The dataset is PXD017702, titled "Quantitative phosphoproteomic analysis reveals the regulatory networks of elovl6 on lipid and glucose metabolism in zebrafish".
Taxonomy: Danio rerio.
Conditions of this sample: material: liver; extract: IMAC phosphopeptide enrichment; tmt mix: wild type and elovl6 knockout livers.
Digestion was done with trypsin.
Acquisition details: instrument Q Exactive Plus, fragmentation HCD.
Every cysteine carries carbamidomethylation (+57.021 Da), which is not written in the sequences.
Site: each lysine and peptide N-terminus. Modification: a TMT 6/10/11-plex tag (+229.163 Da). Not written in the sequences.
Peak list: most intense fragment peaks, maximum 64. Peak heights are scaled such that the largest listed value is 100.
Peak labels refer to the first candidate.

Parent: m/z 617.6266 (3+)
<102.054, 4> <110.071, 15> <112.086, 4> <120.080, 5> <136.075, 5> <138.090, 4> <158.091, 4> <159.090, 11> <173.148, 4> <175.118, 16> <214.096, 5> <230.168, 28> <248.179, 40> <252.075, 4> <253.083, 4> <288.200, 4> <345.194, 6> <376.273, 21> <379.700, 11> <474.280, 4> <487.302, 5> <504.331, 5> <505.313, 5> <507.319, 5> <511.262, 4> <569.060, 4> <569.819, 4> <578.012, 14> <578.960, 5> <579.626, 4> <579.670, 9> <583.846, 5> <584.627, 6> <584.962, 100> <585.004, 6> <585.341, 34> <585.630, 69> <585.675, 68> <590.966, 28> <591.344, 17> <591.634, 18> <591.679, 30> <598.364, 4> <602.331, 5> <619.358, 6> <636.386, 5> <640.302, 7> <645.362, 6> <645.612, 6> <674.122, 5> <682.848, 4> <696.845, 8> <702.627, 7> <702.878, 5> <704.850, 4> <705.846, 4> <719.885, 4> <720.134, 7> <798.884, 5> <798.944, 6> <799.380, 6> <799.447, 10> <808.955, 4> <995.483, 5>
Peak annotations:
175.118: y1
474.280: y3
345.194: b1
379.700: b4²⁺
158.091: y1-NH3
995.483: y8-H3PO4
704.850: y11-H3PO4²⁺
511.262: b7-H3PO4²⁺
640.302: b9-H3PO4²⁺
696.845: b10-H3PO4²⁺
584.962: p-H3PO4³⁺
102.054: imm(E)
112.086: imm(R-NH3)
159.090: imm(W)
230.168: tag ion
Call: DQERPPS[Phospho]EELWR 99%
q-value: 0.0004
Taxon: Danio rerio
Order taken from the database: Q2-R4, P5-E9, L10-W11